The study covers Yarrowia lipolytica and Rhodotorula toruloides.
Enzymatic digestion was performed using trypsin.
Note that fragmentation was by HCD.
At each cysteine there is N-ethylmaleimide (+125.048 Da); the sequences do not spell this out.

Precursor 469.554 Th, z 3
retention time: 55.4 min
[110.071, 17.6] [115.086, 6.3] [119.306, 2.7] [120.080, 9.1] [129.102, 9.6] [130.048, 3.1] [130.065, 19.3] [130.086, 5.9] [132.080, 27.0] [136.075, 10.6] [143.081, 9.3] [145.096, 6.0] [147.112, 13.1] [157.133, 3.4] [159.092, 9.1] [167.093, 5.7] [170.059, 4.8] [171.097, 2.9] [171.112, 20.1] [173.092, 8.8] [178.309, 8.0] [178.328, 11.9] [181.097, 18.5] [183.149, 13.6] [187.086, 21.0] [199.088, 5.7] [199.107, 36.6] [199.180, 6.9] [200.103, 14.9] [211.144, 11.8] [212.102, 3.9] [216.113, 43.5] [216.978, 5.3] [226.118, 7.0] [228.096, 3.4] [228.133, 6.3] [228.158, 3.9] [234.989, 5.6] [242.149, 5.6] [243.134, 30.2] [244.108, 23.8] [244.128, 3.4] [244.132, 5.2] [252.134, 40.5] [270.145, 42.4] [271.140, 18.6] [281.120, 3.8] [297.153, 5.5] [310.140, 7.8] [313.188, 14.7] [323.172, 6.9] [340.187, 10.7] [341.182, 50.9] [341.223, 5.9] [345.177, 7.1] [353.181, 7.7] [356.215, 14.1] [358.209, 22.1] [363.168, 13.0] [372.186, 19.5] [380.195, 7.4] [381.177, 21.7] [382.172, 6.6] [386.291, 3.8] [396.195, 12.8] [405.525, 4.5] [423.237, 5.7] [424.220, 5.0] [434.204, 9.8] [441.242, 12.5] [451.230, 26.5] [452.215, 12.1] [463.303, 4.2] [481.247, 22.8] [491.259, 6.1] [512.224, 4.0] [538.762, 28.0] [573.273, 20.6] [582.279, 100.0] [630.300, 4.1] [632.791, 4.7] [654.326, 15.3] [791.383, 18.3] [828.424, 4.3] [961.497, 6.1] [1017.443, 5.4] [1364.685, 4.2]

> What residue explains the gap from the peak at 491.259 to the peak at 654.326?
The residue matching the gap of 163.067 is tyrosine (Y), residue mass 163.063.

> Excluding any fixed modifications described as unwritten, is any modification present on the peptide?
Yes, specifically deamidation on N4.

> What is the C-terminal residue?
K = lysine.

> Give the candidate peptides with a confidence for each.
GWSN(+0.98)GLHYTGWK
Match confidence: 0.99
Lower-ranked matches: n/a

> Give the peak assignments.
582.279 is y(10) 2+; 216.113 is a(2); 538.762 is y(9) 2+; 244.108 is b(2); 481.247 is y(8) 2+; 573.273 is y(10)-H2O 2+; 791.383 is y(6); 110.071 is H immonium; 654.326 is y(5); 147.112 is y(1); 396.195 is y(6) 2+; 136.075 is Y immonium; 129.102 is y(1)-H2O; 159.092 is W immonium; 491.259 is y(4); 961.497 is y(8); 130.086 is y(1)-NH3; 1017.443 is b(9)

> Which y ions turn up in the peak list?
y1, y4, y5, y6, y8, y9 and y10.

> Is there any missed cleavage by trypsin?
It has none.

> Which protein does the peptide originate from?
S1/P1 nuclease (Rt10032_c12g4905, A0A511KKI1, Rhodotorula toruloides), residues 80 to 91; the same sequence is also encoded elsewhere (other genes: 2).